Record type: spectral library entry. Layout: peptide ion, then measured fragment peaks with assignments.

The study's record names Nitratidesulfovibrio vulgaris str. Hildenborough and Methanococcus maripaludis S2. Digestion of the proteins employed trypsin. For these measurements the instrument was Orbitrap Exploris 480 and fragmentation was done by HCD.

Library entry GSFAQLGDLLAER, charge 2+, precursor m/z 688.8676
101.071 6 Q immonium
110.072 5
120.081 44 F immonium
136.076 5
147.113 4
157.134 17 int. LA-CO
175.120 7 y1
185.129 6 int. LA
200.104 7 int. AQ
219.114 5 int. FA
234.146 6
274.120 29 b3-H2O
292.130 16 b3
304.164 4 y2
313.650 5
335.172 5 a4
347.172 6 int. FAQ
363.168 15 b4
375.202 12 y3
434.221 10
488.286 8 y4
491.227 5 b5
498.779 7 y9-H2O^2
601.370 23 y5
604.308 4 b6
626.294 6
716.395 10 y6
738.402 5
739.379 6
773.418 100 y7
777.933 6
851.473 7
856.796 4
857.127 4
867.440 8
886.503 72 y8
996.550 4 y9-H2O
997.537 13 y9-NH3
1014.557 40 y9
1085.600 21 y10
Conf.: very high, 99%